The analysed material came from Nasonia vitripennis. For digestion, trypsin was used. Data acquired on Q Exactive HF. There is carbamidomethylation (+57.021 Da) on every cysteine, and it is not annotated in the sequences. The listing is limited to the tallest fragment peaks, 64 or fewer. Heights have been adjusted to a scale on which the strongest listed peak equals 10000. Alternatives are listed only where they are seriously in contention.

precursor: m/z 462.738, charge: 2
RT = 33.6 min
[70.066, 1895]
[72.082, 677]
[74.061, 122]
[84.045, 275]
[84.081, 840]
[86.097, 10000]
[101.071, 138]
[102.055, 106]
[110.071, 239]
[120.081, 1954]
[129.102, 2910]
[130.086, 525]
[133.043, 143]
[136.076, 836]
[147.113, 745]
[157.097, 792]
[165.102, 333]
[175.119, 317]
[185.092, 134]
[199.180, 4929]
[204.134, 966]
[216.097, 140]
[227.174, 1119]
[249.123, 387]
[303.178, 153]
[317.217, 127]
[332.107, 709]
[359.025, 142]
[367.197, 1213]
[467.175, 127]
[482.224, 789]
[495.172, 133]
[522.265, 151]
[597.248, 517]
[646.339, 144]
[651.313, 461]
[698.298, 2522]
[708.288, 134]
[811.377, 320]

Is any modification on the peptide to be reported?
No reportable modification.

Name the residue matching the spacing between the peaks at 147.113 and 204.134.
Taking the difference yields 57.021, in agreement with glycine (G), residue mass 57.021.

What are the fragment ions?
147.11 is y1 +K, 204.13 is y2 +G, 367.20 is y3 +Y, 482.22 is y4 +D, 597.25 is y5 +D, 698.30 is y6 +T, 811.38 is y7 +L, 227.17 is b2 +LL, 129.10 is y1-H2O, 130.09 is y1-NH3, 199.18 is a2, 332.11 is internal TDD, 495.17 is internal TDDY, 74.06 is imm. T, 84.08 is imm. K-NH3, 86.10 is imm. L/I, 136.08 is imm. Y

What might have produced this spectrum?
#1 LLTDDYGK | 99%

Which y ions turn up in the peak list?
y1, y2, y3, y4, y5, y6 and y7.

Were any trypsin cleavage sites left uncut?
Count: 0.